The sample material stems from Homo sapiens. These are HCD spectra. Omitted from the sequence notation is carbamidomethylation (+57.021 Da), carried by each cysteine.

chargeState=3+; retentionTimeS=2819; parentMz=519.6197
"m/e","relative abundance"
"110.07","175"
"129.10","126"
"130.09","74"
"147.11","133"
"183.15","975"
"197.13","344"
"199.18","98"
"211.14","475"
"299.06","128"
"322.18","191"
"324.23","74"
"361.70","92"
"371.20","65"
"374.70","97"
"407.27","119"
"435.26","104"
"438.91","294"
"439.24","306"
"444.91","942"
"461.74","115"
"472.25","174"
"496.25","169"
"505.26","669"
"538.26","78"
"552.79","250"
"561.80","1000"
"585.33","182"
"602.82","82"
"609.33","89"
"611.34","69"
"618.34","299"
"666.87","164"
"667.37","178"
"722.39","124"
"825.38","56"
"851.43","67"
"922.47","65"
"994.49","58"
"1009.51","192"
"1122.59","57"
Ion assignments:
- 110.07: imm(H)
- 129.10: y1-H2O
- 130.09: y1-NH3
- 147.11: y1
- 183.15: IP-CO internal
- 197.13: a2
- 211.14: IP internal
- 322.18: b3
- 324.23: IPI internal
- 361.70: y6^2
- 371.20: y3
- 407.27: a4
- 435.26: b4
- 444.91: y12^3
- 461.74: y8^2
- 472.25: y4
- 496.25: y9-H2O^2
- 505.26: y9^2
- 552.79: y10-H2O^2
- 561.80: y10^2
- 585.33: y5
- 609.33: y11-H2O^2
- 611.34: PIISAE internal
- 618.34: y11^2
- 666.87: y12^2
- 667.37: y12^2 iso1
- 722.39: y6
- 851.43: y7
- 922.47: y8
- 1009.51: y9
- 1122.59: y10
Sequence: [Gln->pyro-Glu]-QIPIISAEHLTSHK, firm
Chemical formula: C70H113N19O21 | Calculated monoisotopic mass: 1555.8358 Da | Error: +0.9 ppm | Intensity explained: 87% | Source protein: Muscleblind-like protein 1 (MBNL1, Q9NR56) | Location: 370-383 | Neutral mass: 1555.837 Da | Order not shown by the fragments: Q1-I2, S12-H13